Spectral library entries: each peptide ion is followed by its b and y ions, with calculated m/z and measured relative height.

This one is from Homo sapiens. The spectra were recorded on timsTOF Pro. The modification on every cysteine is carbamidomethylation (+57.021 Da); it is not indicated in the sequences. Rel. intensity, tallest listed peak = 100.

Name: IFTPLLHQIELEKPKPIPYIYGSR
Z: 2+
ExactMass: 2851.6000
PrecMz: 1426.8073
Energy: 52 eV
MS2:
(1418.815 24) (y12), (1065.573 29) (y9), (855.436 24) (y7), (822.487 50) (b7),
(685.428 100) (b6)
$$$$

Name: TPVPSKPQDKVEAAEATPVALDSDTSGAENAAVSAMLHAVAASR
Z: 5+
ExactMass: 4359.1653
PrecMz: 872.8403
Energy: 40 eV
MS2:
(1468.769 14) (y15), (1346.669 97) (b27++), (1306.143 14) (y27++), (1208.082 14) (y25++),
(1123.089 57) (b22++), (1116.021 32) (y23++), (1113.583 57) (y11), (1065.576 36) (b21++),
(1058.508 59) (y22++), (1014.992 14) (y21++), (1009.034 88) (b20++), (973.515 49) (b19++),
(957.479 80) (y20++), (955.514 55) (y9), (950.494 34) (b9), (906.955 67) (y19++),
(875.455 47) (b17++), (863.439 75) (y18++), (834.928 39) (y17++), (824.931 100) (b16++),
(824.474 13) (y8), (799.409 38) (y16++), (789.412 39) (b15++), (734.888 58) (y15++),
(724.891 34) (b14++), (711.390 32) (y7), (707.409 16) (b7), (689.372 41) (b13++),
(653.854 72) (b12++), (610.356 30) (b6), (589.332 62) (b11++), (574.331 78) (y6),
(557.295 64) (y11++), (503.294 30) (y5), (404.225 95) (y4), (333.188 70) (y3),
(298.176 38) (b3), (262.151 86) (y2), (199.108 80) (b2)
$$$$

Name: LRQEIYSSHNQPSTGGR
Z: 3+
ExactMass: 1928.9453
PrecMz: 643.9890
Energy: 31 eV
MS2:
(1228.607 7) (b10), (1040.487 9) (y10), (977.505 33) (b8), (890.473 36) (b7),
(830.887 32) (y15++), (816.396 90) (y8), (803.441 37) (b6), (702.353 52) (y7),
(702.337 38) (y13++), (678.836 61) (b11++), (645.795 44) (y12++), (640.378 18) (b5),
(614.807 75) (b10++), (574.294 100) (y6), (564.263 29) (y11++), (557.786 26) (b9++),
(527.294 31) (b4), (477.242 34) (y5), (477.231 90) (y9++), (402.224 54) (b6++),
(398.251 17) (b3)
$$$$

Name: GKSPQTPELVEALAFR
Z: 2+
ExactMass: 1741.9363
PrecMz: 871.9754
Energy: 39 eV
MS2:
(1470.795 16) (y13), (1245.684 27) (y11), (1144.636 100) (y10), (1047.583 26) (y9),
(918.541 13) (y8), (825.410 31) (b8), (805.457 43) (y7), (706.388 32) (y6),
(599.315 13) (b6), (577.346 47) (y5), (498.267 14) (b5), (393.224 55) (y3),
(322.187 39) (y2), (273.156 86) (b3)
$$$$

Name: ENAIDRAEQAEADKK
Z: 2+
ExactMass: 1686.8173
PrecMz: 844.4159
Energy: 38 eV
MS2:
(1413.624 22) (b13), (1260.618 39) (y11), (1227.560 11) (b11), (1145.591 11) (y10),
(770.379 21) (b7), (661.352 10) (y6), (543.241 44) (b5), (461.272 80) (y4),
(275.208 100) (y2)
$$$$